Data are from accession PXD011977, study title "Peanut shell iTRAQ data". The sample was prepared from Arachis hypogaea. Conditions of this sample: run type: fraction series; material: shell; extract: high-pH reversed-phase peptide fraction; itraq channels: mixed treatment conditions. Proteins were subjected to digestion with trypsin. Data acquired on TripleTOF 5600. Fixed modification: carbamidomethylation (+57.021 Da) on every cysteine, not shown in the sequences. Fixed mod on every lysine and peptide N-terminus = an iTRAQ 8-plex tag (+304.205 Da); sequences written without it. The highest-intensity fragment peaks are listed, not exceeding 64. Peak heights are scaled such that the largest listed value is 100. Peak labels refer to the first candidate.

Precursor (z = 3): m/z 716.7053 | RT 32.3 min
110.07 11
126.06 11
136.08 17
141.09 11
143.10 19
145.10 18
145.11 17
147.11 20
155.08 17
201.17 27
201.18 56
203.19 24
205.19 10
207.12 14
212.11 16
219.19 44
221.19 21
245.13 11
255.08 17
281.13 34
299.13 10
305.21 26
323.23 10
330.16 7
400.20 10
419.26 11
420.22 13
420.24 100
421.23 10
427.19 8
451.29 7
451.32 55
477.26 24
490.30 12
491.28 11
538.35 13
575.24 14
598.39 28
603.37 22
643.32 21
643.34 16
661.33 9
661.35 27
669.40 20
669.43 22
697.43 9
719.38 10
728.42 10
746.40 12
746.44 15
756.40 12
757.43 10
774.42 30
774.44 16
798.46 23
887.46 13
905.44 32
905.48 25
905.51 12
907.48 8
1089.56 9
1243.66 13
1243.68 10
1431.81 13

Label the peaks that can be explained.
451.32 y1+; 598.39 y2+; 669.43 y3+; 798.46 y4+; 1243.66 y9+; 420.24 b1+; 477.26 b2+; 661.35 b4+; 774.42 b5+; 905.48 b6+; 643.34 b4-H2O+; 887.46 b6-H2O+

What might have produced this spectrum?
N[+0.9840]GPSLMPGGSFEAFK
Probability: 0.99

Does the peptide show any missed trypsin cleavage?
There are none.

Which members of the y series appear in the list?
y1, y2, y3, y4 and y9.